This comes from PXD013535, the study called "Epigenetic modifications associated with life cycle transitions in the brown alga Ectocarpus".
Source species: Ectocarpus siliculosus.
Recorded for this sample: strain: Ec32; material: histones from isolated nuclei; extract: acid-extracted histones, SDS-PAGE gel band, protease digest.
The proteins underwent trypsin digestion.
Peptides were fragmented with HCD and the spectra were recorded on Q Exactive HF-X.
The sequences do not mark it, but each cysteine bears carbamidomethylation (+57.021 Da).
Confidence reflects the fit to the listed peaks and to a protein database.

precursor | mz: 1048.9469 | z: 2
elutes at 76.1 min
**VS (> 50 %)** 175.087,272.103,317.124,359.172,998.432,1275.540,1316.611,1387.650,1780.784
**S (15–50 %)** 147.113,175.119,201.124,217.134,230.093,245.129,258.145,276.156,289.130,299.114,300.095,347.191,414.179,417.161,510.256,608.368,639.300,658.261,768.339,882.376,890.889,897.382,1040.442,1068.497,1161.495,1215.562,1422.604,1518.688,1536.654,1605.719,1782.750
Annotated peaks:
- 147.113: y1
- 175.087: a1
- 217.134: int PF-CO
- 245.129: int PF
- 258.145: y2-H2O
- 276.156: y2
- 289.130: a2
- 299.114: b2-H2O
- 300.095: b2-NH3
- 317.124: b2
- 347.191: y3
- 359.172: int NPF
- 414.179: b3
- 510.256: y4
- 639.300: y5
- 658.261: b5-NH3
- 768.339: y6
- 882.376: y14-NH3^2
- 890.889: y14^2
- 897.382: y7
- 998.432: y8
- 1040.442: prec-NH3^2
- 1161.495: y9
- 1275.540: y10
- 1422.604: y11
- 1536.654: y12
- 1780.784: y14
Ranking:
1. W(+15.99)NPFNFNYTEEEYAEK (confidence 75%)